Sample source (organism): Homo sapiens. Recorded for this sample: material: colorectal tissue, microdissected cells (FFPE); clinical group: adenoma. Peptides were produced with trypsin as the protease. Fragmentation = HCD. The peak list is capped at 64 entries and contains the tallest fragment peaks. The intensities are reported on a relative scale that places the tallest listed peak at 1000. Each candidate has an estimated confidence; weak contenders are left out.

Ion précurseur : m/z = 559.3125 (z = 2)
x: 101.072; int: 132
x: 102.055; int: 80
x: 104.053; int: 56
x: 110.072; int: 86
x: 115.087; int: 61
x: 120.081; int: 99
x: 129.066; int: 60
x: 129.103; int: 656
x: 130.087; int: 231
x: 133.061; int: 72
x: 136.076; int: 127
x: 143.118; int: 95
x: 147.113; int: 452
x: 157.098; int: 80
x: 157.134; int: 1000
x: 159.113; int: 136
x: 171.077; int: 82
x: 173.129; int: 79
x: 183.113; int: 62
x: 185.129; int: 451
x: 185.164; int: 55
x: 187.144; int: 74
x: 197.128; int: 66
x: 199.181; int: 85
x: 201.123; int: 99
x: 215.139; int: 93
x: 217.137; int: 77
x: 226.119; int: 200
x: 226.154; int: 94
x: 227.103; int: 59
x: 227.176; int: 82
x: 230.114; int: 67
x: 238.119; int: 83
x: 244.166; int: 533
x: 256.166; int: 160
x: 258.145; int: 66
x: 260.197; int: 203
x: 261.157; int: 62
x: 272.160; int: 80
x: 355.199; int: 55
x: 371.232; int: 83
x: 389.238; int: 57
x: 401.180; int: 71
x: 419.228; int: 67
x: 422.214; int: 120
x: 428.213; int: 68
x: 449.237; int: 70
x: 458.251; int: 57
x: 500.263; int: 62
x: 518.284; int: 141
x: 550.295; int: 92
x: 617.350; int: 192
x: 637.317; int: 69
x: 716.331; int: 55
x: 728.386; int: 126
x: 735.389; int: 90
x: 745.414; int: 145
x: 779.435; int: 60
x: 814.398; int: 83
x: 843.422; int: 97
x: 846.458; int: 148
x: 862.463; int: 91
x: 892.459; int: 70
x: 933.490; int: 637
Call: ALSTQVEELK
Confidence: very strong
Modifications: none
Molecular formula: C48H84N12O18
Calculated monoisotopic mass: 1116.6027 Da
Backbone bonds with an ion: 8 of 9
From protein: Coiled-coil domain-containing protein 186 (CCDC186, Q7Z3E2)
Location: 668-677
Order not shown by the fragments: A1-L2
Fragment annotation: 157.134: a2+, 129.103: y1-H2O+, 933.490: y8+, 244.166: a3+, 147.113: y1+, 185.129: b2+, 130.087: y1-NH3+, 260.197: y2+, 617.350: y5+, 846.458: y7+, 745.414: y6+, 518.284: y4+, 101.072: imm Q, 728.386: y6-NH3+, 201.123: internal LS, 371.232: y3-H2O+, 272.160: b3+, 102.055: imm E, 173.129: internal LS-CO, 230.114: internal TQ, 183.113: internal LS-H2O, 389.238: y3+, 355.199: b4-H2O+